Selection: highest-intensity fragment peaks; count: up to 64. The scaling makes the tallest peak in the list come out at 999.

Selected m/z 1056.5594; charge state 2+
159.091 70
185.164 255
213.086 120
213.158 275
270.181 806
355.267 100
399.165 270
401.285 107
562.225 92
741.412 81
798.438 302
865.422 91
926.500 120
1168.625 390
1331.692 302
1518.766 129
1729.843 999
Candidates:
1. VLGLPDWYIEQGPQDLLR: 0.50
2. VIGLPDWYIEQGPQDLLR: 0.50
The I/L forms fit the peaks equally well.
Peaks accounted for under the best match: 159.091 W immonium | 185.164 a2 | 213.086 internal PD | 213.158 b2 | 270.181 b3 | 399.165 internal PDW | 401.285 y3 | 562.225 internal PDWY | 741.412 y6 | 798.438 y7 | 865.422 y14 2+ | 926.500 y8 | 1168.625 y10 | 1331.692 y11 | 1729.843 y14

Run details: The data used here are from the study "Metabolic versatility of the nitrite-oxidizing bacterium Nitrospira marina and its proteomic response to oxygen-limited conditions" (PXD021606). Organism of origin: Nitrospira marina Nb-295. Proteolytic enzyme: trypsin. Spectrometer: Q Exactive.